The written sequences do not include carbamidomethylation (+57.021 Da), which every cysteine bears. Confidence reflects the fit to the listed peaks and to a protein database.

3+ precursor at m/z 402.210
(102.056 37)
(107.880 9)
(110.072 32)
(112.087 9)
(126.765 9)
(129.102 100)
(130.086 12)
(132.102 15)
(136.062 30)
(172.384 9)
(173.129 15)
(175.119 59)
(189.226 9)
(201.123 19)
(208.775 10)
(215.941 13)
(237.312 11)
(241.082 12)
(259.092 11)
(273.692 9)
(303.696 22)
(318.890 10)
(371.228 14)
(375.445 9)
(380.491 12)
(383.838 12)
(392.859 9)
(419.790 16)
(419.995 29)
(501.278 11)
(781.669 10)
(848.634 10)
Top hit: not identified
Precursor neutral mass: 1203.608 Da

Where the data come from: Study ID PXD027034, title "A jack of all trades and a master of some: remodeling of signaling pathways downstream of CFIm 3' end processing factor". Taxon: Homo sapiens. Conditions of this sample: material: cultured cells (cell line). Acquisition instrument: Q Exactive HF.